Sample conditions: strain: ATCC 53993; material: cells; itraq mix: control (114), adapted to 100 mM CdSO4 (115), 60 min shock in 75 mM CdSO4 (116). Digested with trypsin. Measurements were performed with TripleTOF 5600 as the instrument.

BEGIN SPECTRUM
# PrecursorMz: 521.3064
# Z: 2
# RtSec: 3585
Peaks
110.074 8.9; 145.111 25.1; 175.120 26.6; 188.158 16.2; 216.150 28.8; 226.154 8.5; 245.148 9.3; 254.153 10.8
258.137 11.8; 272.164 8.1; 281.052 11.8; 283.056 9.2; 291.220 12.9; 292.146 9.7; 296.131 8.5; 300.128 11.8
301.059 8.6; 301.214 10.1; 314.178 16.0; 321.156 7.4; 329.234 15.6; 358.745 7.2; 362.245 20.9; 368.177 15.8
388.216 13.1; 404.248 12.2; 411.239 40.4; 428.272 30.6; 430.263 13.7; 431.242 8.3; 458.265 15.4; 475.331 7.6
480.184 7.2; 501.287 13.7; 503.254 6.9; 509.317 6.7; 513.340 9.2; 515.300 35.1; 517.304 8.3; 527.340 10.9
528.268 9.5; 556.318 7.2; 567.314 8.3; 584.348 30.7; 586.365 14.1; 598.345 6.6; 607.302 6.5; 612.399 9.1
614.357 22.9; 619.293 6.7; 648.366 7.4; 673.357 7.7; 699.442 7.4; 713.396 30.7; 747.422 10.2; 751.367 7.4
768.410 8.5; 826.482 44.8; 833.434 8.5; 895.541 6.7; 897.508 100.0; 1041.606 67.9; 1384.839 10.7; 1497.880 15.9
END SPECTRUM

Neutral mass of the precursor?
1040.598 Da = 2 × (m/z − 1.00728).

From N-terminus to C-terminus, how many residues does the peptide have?
Its length is 9 residues.

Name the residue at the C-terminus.
Arginine (R)

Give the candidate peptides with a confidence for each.
  [+144.1021]-ALEGVPGVR [0.99]

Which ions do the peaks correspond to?
175.12 -> y1, 428.27 -> y4, 527.34 -> y5, 584.35 -> y6, 713.40 -> y7, 826.48 -> y8, 216.15 -> b1, 329.23 -> b2, 458.27 -> b3, 515.30 -> b4, 614.36 -> b5, 314.18 -> y3-NH3, 411.24 -> y4-NH3, 567.31 -> y6-NH3, 254.15 -> internal-GVP, 145.11 -> tag ion

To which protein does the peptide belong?
Mercuric reductase (merA, P17239), residues 26 to 34.